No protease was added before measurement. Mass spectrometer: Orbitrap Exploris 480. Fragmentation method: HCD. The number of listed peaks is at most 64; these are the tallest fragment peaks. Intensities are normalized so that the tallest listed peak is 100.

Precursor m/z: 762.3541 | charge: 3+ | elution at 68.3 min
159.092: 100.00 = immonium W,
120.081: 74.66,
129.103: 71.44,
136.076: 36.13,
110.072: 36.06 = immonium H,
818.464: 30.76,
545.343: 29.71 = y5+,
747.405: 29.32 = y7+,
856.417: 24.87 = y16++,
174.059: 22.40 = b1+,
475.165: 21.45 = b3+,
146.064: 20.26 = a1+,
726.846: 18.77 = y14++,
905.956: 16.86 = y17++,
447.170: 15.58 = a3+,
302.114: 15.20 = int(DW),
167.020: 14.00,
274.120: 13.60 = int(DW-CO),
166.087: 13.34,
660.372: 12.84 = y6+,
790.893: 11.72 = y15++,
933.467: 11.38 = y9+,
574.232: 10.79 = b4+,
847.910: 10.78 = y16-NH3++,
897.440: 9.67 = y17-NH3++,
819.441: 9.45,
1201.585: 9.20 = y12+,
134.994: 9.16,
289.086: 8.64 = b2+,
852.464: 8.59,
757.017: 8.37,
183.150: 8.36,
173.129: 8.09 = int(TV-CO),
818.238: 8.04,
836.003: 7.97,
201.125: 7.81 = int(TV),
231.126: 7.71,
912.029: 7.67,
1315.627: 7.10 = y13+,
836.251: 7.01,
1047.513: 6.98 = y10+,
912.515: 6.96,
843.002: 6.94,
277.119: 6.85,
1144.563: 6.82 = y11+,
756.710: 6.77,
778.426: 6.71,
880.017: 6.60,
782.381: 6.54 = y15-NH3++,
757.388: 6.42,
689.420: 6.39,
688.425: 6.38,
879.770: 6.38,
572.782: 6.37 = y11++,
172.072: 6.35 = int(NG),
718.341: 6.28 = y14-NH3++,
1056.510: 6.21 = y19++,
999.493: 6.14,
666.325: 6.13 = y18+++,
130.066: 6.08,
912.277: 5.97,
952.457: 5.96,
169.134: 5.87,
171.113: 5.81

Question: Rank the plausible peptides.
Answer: [Acetyl]-MDWVMKHNGPNDASDGTVRL
Posterior probability: 0.99